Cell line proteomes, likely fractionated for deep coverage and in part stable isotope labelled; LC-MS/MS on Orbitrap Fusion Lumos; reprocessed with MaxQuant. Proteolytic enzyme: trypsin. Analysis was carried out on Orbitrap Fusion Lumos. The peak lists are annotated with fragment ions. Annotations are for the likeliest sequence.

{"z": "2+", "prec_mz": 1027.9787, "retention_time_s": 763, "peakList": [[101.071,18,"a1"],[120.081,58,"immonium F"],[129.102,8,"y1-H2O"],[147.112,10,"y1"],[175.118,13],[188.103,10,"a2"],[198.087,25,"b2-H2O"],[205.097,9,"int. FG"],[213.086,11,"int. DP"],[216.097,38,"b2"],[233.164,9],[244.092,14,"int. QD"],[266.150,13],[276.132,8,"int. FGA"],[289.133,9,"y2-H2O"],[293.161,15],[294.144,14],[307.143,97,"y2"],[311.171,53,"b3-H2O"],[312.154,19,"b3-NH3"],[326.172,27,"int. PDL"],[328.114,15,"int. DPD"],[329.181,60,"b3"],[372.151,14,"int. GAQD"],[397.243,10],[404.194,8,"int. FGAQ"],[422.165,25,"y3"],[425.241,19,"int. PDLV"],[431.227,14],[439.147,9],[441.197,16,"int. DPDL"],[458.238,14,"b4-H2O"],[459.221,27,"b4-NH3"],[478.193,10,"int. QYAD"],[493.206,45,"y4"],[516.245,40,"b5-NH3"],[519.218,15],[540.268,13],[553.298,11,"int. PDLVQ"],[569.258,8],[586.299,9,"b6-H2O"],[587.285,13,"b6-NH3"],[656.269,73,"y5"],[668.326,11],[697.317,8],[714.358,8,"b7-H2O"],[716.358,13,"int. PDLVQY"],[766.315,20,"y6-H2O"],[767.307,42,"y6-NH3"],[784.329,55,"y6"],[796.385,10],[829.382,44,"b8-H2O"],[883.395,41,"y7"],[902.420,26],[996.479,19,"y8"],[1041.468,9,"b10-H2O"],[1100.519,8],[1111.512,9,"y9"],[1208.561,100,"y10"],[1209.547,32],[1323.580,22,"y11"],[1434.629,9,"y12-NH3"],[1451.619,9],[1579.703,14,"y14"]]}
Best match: QSLFGAQDPDLVQYADC[Carbamidomethyl]K [high, 99%]
Mods: carbamidomethylation on C17
Molecular formula: C89H135N23O31S
Calculated monoisotopic mass: 2053.9415 Da
Error: +0.7 ppm
Cleavages seen: 14 of 17
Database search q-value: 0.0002
Neutral mass: 2053.943 Da